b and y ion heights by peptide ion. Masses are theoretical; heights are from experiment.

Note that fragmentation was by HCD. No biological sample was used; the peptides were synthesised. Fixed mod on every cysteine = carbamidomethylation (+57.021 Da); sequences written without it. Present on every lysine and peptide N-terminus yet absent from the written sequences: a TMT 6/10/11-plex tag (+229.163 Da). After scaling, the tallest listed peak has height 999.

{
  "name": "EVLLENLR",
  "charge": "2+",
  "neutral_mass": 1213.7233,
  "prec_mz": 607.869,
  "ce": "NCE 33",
  "peakList": {"175.119": [999, "y1"], "288.203": [160, "y2"], "359.213": [849, "b1"], "402.246": [779, "y3"], "458.281": [589, "b2"], "531.289": [180, "y4"], "571.365": [949, "b3"], "644.373": [300, "y5"], "684.449": [879, "b4"], "757.457": [410, "y6"], "813.492": [839, "b5"], "856.525": [609, "y7"], "927.535": [709, "b6"], "1040.619": [250, "b7"]}
}

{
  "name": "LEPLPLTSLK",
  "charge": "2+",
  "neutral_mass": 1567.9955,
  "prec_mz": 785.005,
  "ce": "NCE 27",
  "peakList": {"343.254": [290, "b1"], "376.276": [180, "y1"], "444.292": [130, "y6 2+"], "472.297": [999, "b2"], "489.360": [50, "y2"], "549.360": [30, "y8 2+"], "569.350": [40, "b3"], "576.392": [80, "y3"], "613.882": [50, "y9 2+"], "677.440": [90, "y4"], "682.434": [330, "b4"], "790.524": [10, "y5"], "887.576": [310, "y6"], "892.570": [40, "b6"], "993.618": [30, "b7"], "1000.660": [30, "y7"], "1080.650": [20, "b8"], "1097.713": [529, "y8"], "1193.734": [40, "b9"], "1226.756": [120, "y9"]}
}

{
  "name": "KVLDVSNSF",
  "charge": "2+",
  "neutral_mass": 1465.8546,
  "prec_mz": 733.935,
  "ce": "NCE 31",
  "peakList": {"166.086": [40, "y1"], "253.118": [110, "y2"], "367.161": [20, "y3"], "454.193": [10, "y4"], "457.807": [999, "b4 2+"], "507.342": [230, "b5 2+"], "550.858": [280, "b6 2+"], "587.428": [80, "b1"], "607.879": [549, "b7 2+"], "651.395": [420, "b8 2+"], "686.497": [50, "b2"], "799.581": [60, "b3"], "914.608": [250, "b4"], "1013.676": [120, "b5"], "1100.708": [110, "b6"], "1214.751": [80, "b7"]}
}

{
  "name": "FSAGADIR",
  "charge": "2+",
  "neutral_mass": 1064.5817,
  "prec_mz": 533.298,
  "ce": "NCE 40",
  "peakList": {"175.119": [260, "y1"], "288.203": [999, "y2"], "377.239": [60, "b1"], "464.271": [40, "b2"], "535.308": [20, "b3"], "592.329": [40, "b4"], "663.366": [30, "b5"], "689.358": [10, "y7"], "778.393": [170, "b6"]}
}

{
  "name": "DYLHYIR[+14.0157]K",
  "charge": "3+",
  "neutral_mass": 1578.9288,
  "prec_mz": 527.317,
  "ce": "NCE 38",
  "peakList": {"345.197": [280, "b1"], "376.276": [559, "y1"], "379.705": [979, "b4 2+"], "411.774": [40, "y4 2+"], "461.237": [360, "b5 2+"], "480.303": [80, "y5 2+"], "508.260": [300, "b2"], "517.779": [150, "b6 2+"], "536.845": [80, "y6 2+"], "602.837": [60, "b7 2+"], "618.377": [340, "y7 2+"], "621.345": [999, "b3"], "758.403": [290, "b4"], "822.540": [40, "y4"], "921.467": [70, "b5"], "959.599": [40, "y5"], "1034.551": [40, "b6"]}
}

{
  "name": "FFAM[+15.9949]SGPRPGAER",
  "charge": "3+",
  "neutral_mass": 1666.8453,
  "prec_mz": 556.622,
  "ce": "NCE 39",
  "peakList": {"175.119": [889, "y1"], "265.140": [120, "y5 2+"], "304.162": [20, "y2"], "375.199": [30, "y3"], "377.239": [300, "b1"], "391.717": [80, "y7 2+"], "420.228": [470, "y8 2+"], "432.220": [100, "y4"], "463.744": [230, "y9 2+"], "524.307": [430, "b2"], "529.273": [999, "y5"], "570.297": [20, "b8 2+"], "595.344": [490, "b3"], "646.314": [20, "y12 2+"], "682.853": [20, "b11 2+"], "742.380": [30, "b4"], "747.374": [50, "b12 2+"], "886.433": [20, "b6"], "1291.621": [10, "y12"]}
}

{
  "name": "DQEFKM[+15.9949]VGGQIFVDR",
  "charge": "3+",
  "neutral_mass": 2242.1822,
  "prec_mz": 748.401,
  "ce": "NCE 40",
  "peakList": {"175.119": [999, "y1"], "290.146": [70, "y2"], "345.197": [410, "b1"], "389.214": [70, "y3"], "473.256": [170, "b2"], "536.283": [120, "y4"], "553.816": [280, "b5 2+"], "602.298": [340, "b3"], "627.334": [30, "b6 2+"], "649.367": [60, "y5"], "676.868": [20, "b7 2+"], "705.379": [20, "b8 2+"], "733.889": [20, "b9 2+"], "749.367": [140, "b4"], "777.425": [30, "y6"], "797.919": [60, "b10 2+"], "834.447": [80, "y7"], "854.461": [50, "b11 2+"], "891.468": [270, "y8"], "990.537": [190, "y9"], "1106.625": [30, "b5"]}
}

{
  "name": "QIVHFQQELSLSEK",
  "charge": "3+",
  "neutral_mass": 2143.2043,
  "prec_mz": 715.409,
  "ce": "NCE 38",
  "peakList": {"120.081": [250, "F immonium"], "354.224": [939, "b4 2+"], "358.229": [210, "b1"], "376.276": [629, "y1"], "427.758": [270, "b5 2+"], "471.313": [460, "b2"], "491.787": [529, "b6 2+"], "505.318": [230, "y2"], "555.817": [390, "b7 2+"], "570.381": [999, "b3"], "592.350": [619, "y3"], "620.338": [380, "b8 2+"], "676.880": [50, "b9 2+"], "705.434": [290, "y4"], "707.440": [549, "b4"], "792.466": [569, "y5"], "854.509": [140, "b5"], "905.551": [250, "y6"], "982.567": [60, "b6"], "1034.593": [100, "y7"], "1162.652": [70, "y8"]}
}

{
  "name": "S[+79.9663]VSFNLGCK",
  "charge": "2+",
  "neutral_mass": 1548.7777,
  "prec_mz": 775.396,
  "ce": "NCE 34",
  "peakList": {"376.276": [599, "y1"], "397.169": [509, "b1"], "496.237": [20, "b2"], "536.306": [340, "y2"], "583.269": [20, "b3"], "593.328": [999, "y3"], "706.412": [430, "y4"], "820.455": [350, "y5"], "844.380": [80, "b5"], "957.464": [20, "b6"], "967.523": [230, "y6"], "1014.486": [20, "b7"], "1054.555": [390, "y7"], "1153.624": [210, "y8"], "1174.516": [20, "b8"]}
}

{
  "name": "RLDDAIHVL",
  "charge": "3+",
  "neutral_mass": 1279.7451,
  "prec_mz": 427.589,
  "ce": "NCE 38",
  "peakList": {"132.102": [70, "y1"], "193.639": [10, "b1 2+"], "231.170": [70, "y2"], "307.695": [170, "b3 2+"], "365.208": [999, "b4 2+"], "368.229": [10, "y3"], "386.271": [20, "b1"], "400.727": [909, "b5 2+"], "457.269": [699, "b6 2+"], "525.798": [100, "b7 2+"], "614.382": [60, "b3"], "729.409": [300, "b4"], "800.446": [400, "b5"], "913.530": [250, "b6"]}
}

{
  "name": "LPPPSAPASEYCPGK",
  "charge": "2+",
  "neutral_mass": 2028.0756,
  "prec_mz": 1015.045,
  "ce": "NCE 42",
  "peakList": {"343.254": [500, "b1"], "376.276": [220, "y1"], "433.297": [80, "y2"], "440.307": [110, "b2"], "530.350": [999, "y3"], "619.308": [30, "y9 2+"], "690.381": [290, "y4"], "746.869": [10, "y12 2+"], "792.482": [10, "b6"], "795.395": [70, "y13 2+"], "853.444": [130, "y5"], "982.487": [50, "y6"], "1069.519": [70, "y7"], "1140.556": [30, "y8"], "1237.608": [130, "y9"], "1308.646": [20, "y10"], "1395.678": [10, "y11"], "1492.730": [30, "y12"], "1589.783": [10, "y13"]}
}

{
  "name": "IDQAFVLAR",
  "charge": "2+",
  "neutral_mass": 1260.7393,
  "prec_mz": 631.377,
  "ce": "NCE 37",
  "peakList": {"175.119": [500, "y1"], "246.156": [50, "y2"], "343.254": [170, "b1"], "359.240": [50, "y3"], "458.281": [450, "b2"], "586.340": [130, "b3"], "605.377": [50, "y5"], "657.377": [420, "b4"], "676.414": [90, "y6"], "804.445": [999, "b5"], "903.514": [440, "b6"], "919.500": [320, "y8"], "1016.598": [160, "b7"], "1087.635": [100, "b8"]}
}

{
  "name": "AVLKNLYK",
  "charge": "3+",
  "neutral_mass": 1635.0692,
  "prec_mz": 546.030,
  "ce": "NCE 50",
  "peakList": {"301.207": [999, "b1"], "376.276": [320, "y1"], "400.276": [729, "b2"], "435.812": [60, "b4 2+"], "492.834": [110, "b5 2+"], "513.360": [310, "b3"], "539.339": [270, "y2"], "562.366": [10, "y5 2+"], "652.423": [100, "y3"], "766.466": [110, "y4"], "984.661": [10, "b5"]}
}